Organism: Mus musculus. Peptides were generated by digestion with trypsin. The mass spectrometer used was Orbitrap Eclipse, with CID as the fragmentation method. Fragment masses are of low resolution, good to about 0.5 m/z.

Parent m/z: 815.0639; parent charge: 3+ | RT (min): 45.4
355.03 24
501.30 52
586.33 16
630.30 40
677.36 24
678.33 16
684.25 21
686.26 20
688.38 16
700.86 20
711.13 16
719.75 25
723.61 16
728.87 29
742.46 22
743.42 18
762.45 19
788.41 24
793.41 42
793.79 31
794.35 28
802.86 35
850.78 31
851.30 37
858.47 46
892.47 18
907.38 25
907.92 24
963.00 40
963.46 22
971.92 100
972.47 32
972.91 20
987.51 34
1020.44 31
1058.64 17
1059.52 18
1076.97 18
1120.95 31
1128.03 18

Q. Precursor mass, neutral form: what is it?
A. 2442.170 Da, the result of (m/z minus 1.00728) times 3.

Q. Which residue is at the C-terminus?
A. K = lysine.

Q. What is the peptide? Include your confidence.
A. STSQGAQTSLHCALAEDLEPLSGK - high, 99%

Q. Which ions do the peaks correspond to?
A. 501.30: y(5), 586.33: y(11)^2+, 630.30: y(6), 723.61: y(21)^3+, 728.87: b(15)^2+, 793.41: b(16)^2+, 851.30: b(17)^2+, 858.47: y(8), 892.47: y(17)^2+, 907.38: b(18)^2+, 963.00: b(19)-18^2+, 971.92: b(19)^2+, 987.51: y(9), 1020.44: b(20)^2+ or y(20)^2+, 1058.64: y(10), 1076.97: b(21)^2+, 1120.95: b(22)^2+, 1128.03: y(22)^2+

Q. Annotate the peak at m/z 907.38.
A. The peak at m/z 907.38 belongs to b(18)^2+, i.e. the first 18 residues (STSQGAQTSLHCALAEDL), charge 2+.

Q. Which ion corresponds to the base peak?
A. m/z 971.92 is b(19)^2+: the first 19 residues (STSQGAQTSLHCALAEDLE), charge 2+.